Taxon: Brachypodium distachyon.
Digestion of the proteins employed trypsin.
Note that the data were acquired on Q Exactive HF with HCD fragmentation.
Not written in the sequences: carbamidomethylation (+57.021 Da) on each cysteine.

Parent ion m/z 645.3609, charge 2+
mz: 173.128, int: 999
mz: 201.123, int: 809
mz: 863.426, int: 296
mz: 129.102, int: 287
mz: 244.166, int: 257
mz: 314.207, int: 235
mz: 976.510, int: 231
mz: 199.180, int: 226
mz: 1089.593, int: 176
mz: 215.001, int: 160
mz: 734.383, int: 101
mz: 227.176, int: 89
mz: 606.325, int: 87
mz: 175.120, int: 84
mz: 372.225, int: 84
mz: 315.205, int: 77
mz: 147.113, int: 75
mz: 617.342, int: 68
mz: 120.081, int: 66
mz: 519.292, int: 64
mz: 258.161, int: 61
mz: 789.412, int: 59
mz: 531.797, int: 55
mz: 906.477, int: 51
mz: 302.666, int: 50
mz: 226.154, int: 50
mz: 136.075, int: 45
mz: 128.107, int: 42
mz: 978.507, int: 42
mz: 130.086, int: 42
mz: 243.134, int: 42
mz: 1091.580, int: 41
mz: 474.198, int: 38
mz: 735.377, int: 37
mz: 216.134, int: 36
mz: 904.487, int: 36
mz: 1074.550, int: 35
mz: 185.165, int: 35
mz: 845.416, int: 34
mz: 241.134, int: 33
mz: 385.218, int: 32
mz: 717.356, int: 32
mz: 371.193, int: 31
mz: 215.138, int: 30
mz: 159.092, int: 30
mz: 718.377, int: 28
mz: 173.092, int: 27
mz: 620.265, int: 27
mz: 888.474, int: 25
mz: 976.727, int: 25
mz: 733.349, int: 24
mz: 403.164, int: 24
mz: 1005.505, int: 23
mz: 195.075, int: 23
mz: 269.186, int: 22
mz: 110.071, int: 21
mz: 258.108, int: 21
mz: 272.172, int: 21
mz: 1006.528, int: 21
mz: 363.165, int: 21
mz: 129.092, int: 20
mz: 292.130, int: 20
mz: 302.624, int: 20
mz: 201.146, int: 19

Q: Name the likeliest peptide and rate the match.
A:
* TVIIEQSFGAPK (secure)

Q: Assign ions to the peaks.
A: 147.113 (y1), 244.166 (y2), 315.205 (y3), 372.225 (y4), 519.292 (y5), 606.325 (y6), 734.383 (y7), 863.426 (y8), 976.510 (y9), 1089.593 (y10), 201.123 (b2), 314.207 (b3), 129.102 (y1-H2O), 130.086 (y1-NH3), 226.154 (y2-H2O), 717.356 (y7-NH3), 845.416 (y8-H2O), 173.128 (a2), 199.180 (int(II-CO)), 215.138 (int(IE-CO)), 227.176 (int(II)), 243.134 (int(IE)), 258.108 (int(EQ)), 292.130 (int(SFG)), 363.165 (int(QSF)), 371.193 (int(IEQ)), 120.081 (immonium F)

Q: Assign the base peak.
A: Identity of m/z 173.128: a2 - the first 2 residues (TV), charge 1+, minus CO.

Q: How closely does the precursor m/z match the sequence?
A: Compared with the calculated m/z (645.3586), the error amounts to +3.5 ppm.

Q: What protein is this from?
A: Uncharacterized protein (LOC100833521, I1H9V2), residues 68 to 79 (shared; other genes: 1).